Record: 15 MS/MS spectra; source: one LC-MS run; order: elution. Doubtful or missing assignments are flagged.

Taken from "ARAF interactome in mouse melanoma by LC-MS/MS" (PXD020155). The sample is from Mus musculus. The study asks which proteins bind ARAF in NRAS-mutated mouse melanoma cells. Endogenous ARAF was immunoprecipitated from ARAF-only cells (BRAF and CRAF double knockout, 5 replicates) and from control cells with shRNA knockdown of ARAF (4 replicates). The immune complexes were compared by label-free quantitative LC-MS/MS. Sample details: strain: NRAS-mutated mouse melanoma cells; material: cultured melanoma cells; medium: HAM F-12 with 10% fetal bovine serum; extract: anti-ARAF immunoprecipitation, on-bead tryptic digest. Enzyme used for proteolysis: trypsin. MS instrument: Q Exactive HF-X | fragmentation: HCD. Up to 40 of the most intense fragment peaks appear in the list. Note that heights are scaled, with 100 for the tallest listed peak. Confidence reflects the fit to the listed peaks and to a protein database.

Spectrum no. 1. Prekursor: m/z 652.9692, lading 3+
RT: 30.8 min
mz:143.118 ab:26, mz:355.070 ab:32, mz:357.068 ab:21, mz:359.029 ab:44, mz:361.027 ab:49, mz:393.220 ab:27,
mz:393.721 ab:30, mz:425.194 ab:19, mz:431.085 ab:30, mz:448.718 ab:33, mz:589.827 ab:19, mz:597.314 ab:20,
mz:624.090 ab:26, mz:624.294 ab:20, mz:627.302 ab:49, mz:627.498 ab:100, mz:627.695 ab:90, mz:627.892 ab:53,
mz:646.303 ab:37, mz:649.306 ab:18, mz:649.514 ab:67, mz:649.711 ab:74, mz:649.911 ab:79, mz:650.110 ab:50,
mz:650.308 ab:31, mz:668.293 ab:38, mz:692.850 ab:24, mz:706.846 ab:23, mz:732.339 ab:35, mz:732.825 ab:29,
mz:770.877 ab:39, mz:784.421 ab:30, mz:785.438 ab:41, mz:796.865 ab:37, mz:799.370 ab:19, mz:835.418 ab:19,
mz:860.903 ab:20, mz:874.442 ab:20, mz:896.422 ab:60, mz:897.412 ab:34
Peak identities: 597.314 = y5; 799.370 = y7; 896.422 = y8; 448.718 = y8 2+; 627.302 = y12-NH3 2+; 143.118 = a2
Call: GLGEDQSTTTAPSN(deam)GVEHR, probability 55%

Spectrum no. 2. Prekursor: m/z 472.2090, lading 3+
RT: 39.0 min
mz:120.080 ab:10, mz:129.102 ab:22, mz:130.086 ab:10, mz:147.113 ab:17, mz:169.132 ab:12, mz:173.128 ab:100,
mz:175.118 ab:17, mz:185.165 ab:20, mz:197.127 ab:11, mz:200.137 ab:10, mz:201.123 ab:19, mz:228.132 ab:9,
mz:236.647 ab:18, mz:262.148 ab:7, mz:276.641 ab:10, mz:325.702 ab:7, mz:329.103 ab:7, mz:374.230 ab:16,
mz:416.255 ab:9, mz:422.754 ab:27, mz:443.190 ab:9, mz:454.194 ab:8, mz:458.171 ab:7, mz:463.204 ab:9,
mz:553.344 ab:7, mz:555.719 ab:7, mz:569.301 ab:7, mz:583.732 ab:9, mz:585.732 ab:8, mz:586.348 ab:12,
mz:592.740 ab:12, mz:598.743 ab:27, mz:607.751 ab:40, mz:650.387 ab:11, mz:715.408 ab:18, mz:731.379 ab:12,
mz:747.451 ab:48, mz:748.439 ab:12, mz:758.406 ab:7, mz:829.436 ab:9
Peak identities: 175.118 = y1; 262.148 = y2; 236.647 = y4 2+; 758.406 = y7; 463.204 = y8 2+; 607.751 = y11 2+; 201.123 = b2; 228.132 = y4-NH3 2+; 569.301 = y5-NH3; 454.194 = y8-H2O 2+; 555.719 = y10-NH3 2+; 598.743 = y11-H2O 2+; 173.128 = a2
Call: SLSSDEATNPISR plus a calcium ion in place of two protons (+37.947 Da), site not determined, probability 90%

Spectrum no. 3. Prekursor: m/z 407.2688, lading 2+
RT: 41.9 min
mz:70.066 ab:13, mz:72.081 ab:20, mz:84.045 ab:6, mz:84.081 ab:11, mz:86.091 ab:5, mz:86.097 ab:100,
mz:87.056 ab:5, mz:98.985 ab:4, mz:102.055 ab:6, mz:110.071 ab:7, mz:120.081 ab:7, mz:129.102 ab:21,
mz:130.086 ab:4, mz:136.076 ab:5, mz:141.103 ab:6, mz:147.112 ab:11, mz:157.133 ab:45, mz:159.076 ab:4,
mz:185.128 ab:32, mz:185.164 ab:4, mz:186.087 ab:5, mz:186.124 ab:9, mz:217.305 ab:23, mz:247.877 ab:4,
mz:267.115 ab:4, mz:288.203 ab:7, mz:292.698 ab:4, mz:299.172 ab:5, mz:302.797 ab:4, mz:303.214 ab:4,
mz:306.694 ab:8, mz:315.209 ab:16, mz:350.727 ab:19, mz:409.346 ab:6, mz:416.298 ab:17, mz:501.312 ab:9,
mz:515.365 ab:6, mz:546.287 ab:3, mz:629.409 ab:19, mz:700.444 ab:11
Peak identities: 147.112 = y1; 303.214 = y2; 416.298 = y3; 515.365 = y4; 629.409 = y5; 315.209 = y5 2+; 700.444 = y6; 350.727 = y6 2+; 185.128 = b2; 299.172 = b3; 129.102 = y1-H2O; 130.086 = y1-NH3; 306.694 = y5-NH3 2+; 157.133 = a2; 186.087 = int(AN); 72.081 = Imm-V; 84.081 = Imm-K-NH3; 86.097 = Imm-L/I; 87.056 = Imm-N
Call: LANVIRK, probability 99%

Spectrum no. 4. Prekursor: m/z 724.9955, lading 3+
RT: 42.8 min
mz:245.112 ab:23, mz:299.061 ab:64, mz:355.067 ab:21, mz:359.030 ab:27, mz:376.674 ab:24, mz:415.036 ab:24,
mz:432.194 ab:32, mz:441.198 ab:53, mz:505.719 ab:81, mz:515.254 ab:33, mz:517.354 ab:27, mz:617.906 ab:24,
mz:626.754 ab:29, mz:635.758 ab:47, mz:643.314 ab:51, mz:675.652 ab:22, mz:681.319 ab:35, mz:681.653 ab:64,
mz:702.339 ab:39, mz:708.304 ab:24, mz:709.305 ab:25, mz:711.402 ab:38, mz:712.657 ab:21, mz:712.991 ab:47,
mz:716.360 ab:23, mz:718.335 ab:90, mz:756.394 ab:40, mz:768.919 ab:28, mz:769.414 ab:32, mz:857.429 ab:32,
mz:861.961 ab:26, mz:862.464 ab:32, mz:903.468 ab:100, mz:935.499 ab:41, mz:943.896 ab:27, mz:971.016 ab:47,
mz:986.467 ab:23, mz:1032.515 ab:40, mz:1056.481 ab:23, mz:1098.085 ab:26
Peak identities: 245.112 = y2; 515.254 = y5; 643.314 = y6; 756.394 = y7; 903.468 = y8; 1032.515 = y9; 441.198 = b7 2+; 505.719 = b8 2+; 635.758 = b10 2+; 709.305 = b11 2+; 432.194 = b7-H2O 2+; 626.754 = b10-H2O 2+
Call: RKPMSQEEMEFIQRGGPE with an aluminium ion in place of three protons (+23.958 Da) (unlocalised), probability 40%

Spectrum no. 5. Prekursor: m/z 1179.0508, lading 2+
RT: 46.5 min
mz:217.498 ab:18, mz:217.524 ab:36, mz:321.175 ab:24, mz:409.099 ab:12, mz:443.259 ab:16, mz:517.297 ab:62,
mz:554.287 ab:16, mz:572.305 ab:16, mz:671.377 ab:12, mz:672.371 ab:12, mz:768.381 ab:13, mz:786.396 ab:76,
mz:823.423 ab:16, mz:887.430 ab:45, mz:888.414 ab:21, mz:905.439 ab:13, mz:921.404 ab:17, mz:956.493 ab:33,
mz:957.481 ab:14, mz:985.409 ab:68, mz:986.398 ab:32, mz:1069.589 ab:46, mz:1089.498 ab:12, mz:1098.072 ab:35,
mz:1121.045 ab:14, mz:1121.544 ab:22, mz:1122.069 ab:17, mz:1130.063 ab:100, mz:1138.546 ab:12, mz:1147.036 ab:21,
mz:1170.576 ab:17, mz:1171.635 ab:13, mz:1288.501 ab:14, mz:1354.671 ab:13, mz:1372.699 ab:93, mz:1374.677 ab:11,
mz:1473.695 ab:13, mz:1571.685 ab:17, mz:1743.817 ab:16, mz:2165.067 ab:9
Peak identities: 321.175 = y3; 517.297 = y5; 985.409 = y9; 1288.501 = y12; 1571.685 = y15; 443.259 = b4; 572.305 = b5; 671.377 = b6; 786.396 = b7; 956.493 = b9; 1069.589 = b10; 1372.699 = b13; 887.430 = y9-H3PO4; 921.404 = y9-CH4SO; 1089.498 = y11-H3PO4; 554.287 = b5-H2O; 768.381 = b7-H2O; 1354.671 = b13-H2O; 1130.063 = precursor-H3PO4 2+
Call: GKEKEVDGLLTSDPM(ox)GS(ph)PVSSK, probability 80%; or GKEKEVDGLLTSDP(ox)MGS(ph)PVSSK, probability 5%

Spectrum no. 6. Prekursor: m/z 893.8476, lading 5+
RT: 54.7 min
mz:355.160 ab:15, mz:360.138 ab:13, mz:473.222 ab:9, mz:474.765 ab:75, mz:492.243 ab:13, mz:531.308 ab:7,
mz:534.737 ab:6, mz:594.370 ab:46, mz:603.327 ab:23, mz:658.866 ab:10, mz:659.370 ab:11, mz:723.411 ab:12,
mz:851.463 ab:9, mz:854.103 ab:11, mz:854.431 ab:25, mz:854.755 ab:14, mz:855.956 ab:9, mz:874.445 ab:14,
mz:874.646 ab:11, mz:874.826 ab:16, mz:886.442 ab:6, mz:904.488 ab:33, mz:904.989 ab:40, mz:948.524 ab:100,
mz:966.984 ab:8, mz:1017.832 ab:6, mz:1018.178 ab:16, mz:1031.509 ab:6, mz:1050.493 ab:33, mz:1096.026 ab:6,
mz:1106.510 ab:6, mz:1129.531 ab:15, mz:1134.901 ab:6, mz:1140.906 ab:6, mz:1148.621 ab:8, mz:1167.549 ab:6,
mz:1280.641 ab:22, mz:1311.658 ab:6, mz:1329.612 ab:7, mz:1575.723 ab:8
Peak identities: 594.370 = y5; 723.411 = y6; 851.463 = y7; 948.524 = y8; 474.765 = y8 2+; 531.308 = y9 2+; 1148.621 = y10; 658.866 = y12 2+; 855.956 = y16 2+; 904.488 = y17 2+; 603.327 = y17 3+; 360.138 = b3; 473.222 = b4; 1311.658 = b11; 966.984 = b16 2+; 1031.509 = b17 2+; 1096.026 = b18 2+; 1329.612 = b22 2+; 1050.493 = b27 3+; 1106.510 = b29 3+; 1280.641 = b22-H3PO4 2+; 355.160 = int(PQE); 492.243 = int(PPPAE); 659.370 = y12 2+ isotope; 904.989 = y17 2+ isotope
Call: TEELKPQVEEKHLEELEEKS(ph)ATPPPAEPASLPQEPPKPR, probability 50%; or TEELKPQVEEKHLEELEEKSAT(ph)PPPAEPASLPQEPPKPR, probability 35%

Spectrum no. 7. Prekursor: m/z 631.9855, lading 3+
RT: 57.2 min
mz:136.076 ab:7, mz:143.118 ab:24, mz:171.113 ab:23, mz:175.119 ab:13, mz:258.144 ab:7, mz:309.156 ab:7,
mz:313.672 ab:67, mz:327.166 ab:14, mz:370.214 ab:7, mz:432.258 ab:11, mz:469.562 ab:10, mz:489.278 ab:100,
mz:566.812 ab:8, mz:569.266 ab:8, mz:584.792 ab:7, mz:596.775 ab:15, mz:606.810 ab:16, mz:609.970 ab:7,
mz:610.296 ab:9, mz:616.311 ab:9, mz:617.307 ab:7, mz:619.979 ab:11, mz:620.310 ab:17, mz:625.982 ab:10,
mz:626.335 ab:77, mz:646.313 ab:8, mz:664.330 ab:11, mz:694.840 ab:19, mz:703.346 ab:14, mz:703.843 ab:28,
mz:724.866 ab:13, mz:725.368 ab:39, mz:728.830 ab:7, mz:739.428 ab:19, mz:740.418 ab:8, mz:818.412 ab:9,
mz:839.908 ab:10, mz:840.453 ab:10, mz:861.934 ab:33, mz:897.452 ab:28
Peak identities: 175.119 = y1; 432.258 = y4; 489.278 = y5; 626.335 = y6; 313.672 = y6 2+; 739.428 = y7; 370.214 = y7 2+; 171.113 = b2; 258.144 = b3; 703.346 = b13 2+; 327.166 = b4-H2O; 143.118 = a2; 625.982 = precursor-H2O 3+
Call: VASSVPVENFTIHGGLSR and an aluminium ion in place of three protons (+23.958 Da), position not fixed by the fragments, probability 40%

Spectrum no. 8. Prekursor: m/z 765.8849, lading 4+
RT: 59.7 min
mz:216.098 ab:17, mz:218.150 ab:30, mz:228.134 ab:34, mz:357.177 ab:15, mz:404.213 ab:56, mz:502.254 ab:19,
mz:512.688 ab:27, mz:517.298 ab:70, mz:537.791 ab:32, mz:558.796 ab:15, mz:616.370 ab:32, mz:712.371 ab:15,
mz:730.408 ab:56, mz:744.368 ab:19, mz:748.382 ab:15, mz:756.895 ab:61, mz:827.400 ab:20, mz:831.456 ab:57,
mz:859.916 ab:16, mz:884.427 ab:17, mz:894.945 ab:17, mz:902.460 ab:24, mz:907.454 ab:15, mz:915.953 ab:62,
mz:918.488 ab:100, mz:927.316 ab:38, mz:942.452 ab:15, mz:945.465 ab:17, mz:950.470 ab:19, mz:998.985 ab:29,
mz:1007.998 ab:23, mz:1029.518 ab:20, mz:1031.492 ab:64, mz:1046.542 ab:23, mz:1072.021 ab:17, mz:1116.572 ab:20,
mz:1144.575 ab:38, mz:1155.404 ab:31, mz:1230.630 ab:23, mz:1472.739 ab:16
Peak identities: no ion series assigned
Call: unidentified

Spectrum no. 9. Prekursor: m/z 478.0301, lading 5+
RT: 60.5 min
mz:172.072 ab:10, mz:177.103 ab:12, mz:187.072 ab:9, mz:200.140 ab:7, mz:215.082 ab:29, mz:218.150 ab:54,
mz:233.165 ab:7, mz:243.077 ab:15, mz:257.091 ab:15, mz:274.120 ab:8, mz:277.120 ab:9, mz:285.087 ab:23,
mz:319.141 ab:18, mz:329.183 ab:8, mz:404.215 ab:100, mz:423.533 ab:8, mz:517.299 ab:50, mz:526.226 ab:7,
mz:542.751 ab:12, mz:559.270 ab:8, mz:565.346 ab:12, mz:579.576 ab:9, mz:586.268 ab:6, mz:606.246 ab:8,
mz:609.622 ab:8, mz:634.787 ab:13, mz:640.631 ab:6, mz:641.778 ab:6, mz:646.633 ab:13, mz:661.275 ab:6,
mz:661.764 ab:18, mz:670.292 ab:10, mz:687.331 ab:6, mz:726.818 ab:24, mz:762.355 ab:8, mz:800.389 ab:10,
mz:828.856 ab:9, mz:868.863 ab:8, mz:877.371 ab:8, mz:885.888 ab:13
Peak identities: no ion series assigned
Call: not identified

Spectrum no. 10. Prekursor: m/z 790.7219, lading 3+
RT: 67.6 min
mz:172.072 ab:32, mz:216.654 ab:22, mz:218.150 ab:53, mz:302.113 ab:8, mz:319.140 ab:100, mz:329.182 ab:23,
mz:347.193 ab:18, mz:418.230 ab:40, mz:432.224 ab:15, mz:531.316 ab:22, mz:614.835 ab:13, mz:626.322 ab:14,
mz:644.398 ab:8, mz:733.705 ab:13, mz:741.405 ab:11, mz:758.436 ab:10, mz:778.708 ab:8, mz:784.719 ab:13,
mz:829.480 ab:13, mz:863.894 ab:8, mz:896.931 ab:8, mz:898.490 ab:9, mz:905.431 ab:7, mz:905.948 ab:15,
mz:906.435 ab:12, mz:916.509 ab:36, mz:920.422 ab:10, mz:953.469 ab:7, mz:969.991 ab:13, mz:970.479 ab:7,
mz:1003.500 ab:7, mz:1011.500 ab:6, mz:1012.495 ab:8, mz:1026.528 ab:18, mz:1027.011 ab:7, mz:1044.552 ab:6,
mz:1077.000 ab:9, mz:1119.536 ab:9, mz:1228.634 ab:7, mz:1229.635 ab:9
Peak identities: 218.150 = y2; 347.193 = y3; 418.230 = y4; 531.316 = y5; 644.398 = y6; 758.436 = y7; 829.480 = y8; 916.509 = y9; 1044.552 = y10; 1228.634 = y12; 614.835 = y12 2+; 905.948 = y17 2+; 1026.528 = y19 2+; 733.705 = y20 3+; 172.072 = b2; 319.140 = b3; 432.224 = b4; 863.894 = b16 2+; 920.422 = b17 2+; 1012.495 = b19 2+; 1077.000 = b20 2+; 329.182 = y3-H2O; 741.405 = y7-NH3; 898.490 = y9-H2O; 896.931 = y17-H2O 2+; 1119.536 = y21-H2O 2+; 302.113 = b3-NH3; 1003.500 = b19-H2O 2+; 784.719 = precursor-H2O 3+; 1229.635 = y12 isotope
Call: NGFIQSLKDDPSQSANLLAEAK with an aluminium ion in place of three protons (+23.958 Da); the site is not settled, probability 90%

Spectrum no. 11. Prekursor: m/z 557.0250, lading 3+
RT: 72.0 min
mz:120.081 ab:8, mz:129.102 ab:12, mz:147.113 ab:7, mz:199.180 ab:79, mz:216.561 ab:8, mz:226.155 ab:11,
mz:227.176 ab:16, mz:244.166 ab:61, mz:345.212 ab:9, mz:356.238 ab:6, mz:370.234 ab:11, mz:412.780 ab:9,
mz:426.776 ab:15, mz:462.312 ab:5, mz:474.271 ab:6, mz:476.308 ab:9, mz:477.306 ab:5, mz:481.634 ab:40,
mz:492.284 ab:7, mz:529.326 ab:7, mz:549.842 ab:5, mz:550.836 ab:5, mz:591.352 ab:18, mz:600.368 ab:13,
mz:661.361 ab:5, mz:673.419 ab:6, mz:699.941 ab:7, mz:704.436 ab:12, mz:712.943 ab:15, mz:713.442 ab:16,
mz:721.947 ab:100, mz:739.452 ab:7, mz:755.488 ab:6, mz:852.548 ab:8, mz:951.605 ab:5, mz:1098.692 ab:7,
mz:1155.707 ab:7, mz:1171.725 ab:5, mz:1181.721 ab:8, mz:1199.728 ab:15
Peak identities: 147.113 = y1; 244.166 = y2; 345.212 = y3; 492.284 = y4; 591.352 = y5; 704.436 = y6; 673.419 = y11 2+; 721.947 = y12 2+; 481.634 = y12 3+; 227.176 = b2; 755.488 = b6; 852.548 = b7; 426.776 = b7 2+; 713.442 = b12 2+; 129.102 = y1-H2O; 226.155 = y2-H2O; 474.271 = y4-H2O; 1181.721 = y10-NH3; 712.943 = y12-H2O 2+; 199.180 = a2; 529.326 = int(PFRK); 120.081 = Imm-F
Call: LLPFRKPLIVFTPK, probability 99%

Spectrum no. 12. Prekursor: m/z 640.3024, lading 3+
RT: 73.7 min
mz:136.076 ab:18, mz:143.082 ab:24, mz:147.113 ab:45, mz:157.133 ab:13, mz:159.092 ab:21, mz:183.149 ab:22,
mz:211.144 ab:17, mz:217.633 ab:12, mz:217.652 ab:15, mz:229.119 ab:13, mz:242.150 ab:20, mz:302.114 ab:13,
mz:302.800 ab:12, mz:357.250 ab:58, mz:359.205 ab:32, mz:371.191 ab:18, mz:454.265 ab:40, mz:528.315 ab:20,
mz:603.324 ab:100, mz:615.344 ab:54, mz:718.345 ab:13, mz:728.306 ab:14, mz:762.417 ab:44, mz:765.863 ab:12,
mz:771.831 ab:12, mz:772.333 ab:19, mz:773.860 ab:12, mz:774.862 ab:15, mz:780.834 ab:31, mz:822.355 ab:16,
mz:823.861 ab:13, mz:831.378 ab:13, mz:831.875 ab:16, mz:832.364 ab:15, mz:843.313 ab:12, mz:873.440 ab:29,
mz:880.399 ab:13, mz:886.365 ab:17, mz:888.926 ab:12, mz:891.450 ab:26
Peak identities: 147.113 = y1; 357.250 = y3; 528.315 = y5; 615.344 = y6; 762.417 = y7; 891.450 = y8; 774.862 = y13 2+; 832.364 = y14 2+; 888.926 = y15 2+; 143.082 = b2; 371.191 = b4; 843.313 = b7; 454.265 = y4-NH3; 873.440 = y8-H2O; 765.863 = y13-H2O 2+; 823.861 = y14-NH3 2+; 880.399 = y15-NH3 2+; 183.149 = int(PI-CO); 211.144 = int(PI); 229.119 = int(ID); 302.114 = int(DW); 159.092 = Imm-W
Call: AAIDWFDGKEFSGNPIK with an aluminium ion in place of three protons (+23.958 Da) (unlocalised), probability 90%

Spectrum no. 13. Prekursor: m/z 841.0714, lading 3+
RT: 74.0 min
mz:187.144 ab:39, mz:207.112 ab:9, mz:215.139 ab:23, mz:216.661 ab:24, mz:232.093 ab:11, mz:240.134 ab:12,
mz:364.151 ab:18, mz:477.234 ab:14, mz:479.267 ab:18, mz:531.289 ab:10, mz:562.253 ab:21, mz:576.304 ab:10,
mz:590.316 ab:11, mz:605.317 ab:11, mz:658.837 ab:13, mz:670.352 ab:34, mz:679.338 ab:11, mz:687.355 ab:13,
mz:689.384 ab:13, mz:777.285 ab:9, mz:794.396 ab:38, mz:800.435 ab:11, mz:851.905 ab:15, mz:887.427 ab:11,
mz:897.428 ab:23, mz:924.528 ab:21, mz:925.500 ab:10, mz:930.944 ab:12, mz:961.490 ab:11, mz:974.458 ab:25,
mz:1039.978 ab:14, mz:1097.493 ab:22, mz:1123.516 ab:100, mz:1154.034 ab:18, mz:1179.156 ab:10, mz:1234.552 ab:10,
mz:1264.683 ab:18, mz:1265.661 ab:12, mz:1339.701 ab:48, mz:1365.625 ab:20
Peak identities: 658.837 = y11 2+; 794.396 = y14 2+; 851.905 = y15 2+; 887.427 = y16 2+; 930.944 = y17 2+; 974.458 = y18 2+; 1039.978 = y19 2+; 1097.493 = y20 2+; 1154.034 = y21 2+; 215.139 = b2; 187.144 = a2; 477.234 = int(VDYV)
Call: TIIDMSSAN(deam)GVDYVIMGMPHRGR, probability 90%

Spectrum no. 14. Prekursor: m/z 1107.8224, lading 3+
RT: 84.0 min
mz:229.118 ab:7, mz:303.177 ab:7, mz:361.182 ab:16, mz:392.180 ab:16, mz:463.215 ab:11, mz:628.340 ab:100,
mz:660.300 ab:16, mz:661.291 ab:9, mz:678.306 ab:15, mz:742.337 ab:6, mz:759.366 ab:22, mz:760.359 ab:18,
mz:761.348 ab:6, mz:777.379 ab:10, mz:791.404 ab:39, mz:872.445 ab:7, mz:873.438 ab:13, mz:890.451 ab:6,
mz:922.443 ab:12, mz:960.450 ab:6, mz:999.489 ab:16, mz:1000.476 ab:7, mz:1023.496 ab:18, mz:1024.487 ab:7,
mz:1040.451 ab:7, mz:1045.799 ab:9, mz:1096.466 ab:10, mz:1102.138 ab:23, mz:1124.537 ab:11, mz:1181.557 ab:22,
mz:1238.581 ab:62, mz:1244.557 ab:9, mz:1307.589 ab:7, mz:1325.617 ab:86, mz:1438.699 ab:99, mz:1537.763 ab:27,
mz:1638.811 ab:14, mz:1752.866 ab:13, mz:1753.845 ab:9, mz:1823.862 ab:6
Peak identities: 303.177 = y2; 999.489 = y8; 1244.557 = y10; 1045.799 = y25 3+; 761.348 = b13 2+; 1096.466 = b18 2+; 1102.138 = precursor-NH3 3+
Call: ADNNFNKEQQNAFYEILNMPNLNEEQR plus a calcium ion in place of two protons (+37.947 Da), site not determined, probability 40%

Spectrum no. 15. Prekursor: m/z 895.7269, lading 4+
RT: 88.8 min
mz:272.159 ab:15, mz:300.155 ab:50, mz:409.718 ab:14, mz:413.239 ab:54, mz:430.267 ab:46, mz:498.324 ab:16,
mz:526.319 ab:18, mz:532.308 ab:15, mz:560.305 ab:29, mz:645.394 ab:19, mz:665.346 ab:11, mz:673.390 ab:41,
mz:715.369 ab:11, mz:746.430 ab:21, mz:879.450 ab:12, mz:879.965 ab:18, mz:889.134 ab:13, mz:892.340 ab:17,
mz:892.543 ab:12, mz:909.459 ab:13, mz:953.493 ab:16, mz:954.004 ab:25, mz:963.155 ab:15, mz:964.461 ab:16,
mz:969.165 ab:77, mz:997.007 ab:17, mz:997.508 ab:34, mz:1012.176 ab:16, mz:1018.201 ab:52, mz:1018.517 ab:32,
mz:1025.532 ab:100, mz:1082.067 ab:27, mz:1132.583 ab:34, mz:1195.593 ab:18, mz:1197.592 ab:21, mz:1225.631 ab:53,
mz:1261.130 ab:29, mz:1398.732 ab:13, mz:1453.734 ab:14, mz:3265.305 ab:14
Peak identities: 430.267 = y4; 746.430 = y7; 879.965 = y17 2+; 953.493 = y18 2+; 997.007 = y19 2+; 1025.532 = y20 2+; 1082.067 = y21 2+; 1132.583 = y22 2+; 1225.631 = y24 2+; 1261.130 = y25 2+; 969.165 = y29 3+; 1018.201 = y30 3+; 300.155 = b3; 413.239 = b4; 526.319 = b5; 673.390 = b6; 272.159 = a3; 498.324 = a5; 645.394 = a6; 997.508 = y19 2+ isotope
Call: LGELLFPSSLAGETLGSFSGLRVGQAEDSTKPVSK as its M+2 isotope, probability 90%